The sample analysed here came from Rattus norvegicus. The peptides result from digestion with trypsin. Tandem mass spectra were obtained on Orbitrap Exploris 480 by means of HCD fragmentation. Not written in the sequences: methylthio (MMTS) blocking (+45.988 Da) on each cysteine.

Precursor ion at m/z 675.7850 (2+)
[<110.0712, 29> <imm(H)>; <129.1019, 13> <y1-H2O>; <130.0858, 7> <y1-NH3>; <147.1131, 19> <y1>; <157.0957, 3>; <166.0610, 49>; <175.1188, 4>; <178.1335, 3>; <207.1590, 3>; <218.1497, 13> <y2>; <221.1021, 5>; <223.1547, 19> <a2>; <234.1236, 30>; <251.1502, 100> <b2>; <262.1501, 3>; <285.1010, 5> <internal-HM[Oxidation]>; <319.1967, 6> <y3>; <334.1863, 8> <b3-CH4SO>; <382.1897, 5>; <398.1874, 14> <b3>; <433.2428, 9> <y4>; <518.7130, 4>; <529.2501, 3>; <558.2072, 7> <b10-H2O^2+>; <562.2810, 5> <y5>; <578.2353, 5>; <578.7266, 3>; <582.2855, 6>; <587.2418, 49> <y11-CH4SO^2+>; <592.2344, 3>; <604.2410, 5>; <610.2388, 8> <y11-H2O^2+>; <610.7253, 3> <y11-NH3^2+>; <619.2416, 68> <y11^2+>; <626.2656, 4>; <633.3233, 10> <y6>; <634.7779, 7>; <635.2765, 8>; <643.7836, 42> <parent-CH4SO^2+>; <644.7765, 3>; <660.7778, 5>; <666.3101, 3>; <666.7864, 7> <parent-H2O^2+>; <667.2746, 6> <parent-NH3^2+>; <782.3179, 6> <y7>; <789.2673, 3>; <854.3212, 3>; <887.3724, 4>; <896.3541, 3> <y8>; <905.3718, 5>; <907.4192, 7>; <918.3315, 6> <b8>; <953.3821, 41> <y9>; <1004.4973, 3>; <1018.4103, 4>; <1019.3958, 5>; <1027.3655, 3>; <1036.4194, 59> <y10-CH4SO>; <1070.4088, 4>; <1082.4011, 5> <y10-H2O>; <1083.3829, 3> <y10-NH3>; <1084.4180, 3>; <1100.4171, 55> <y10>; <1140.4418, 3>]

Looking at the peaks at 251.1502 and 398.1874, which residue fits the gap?
The two peaks differ by 147.0372; this matches methionine (M) with oxidation, residue mass 147.0354.

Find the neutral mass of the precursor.
1349.555 Da. Working: subtract the proton mass 1.00728 from the m/z, then multiply by 2.

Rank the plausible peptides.
IHM[Oxidation]GNCAENTAK [0.99]

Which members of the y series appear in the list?
y1, y2, y3, y4, y5, y6, y7, y8, y9, y10 and y11.

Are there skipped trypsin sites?
The peptide contains none.

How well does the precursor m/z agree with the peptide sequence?
theoretical_mz=675.7836; error=+2.1 ppm.

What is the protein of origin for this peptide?
Acetyl-CoA acetyltransferase, mitochondrial (Acat1, P17764), residues 188 to 199.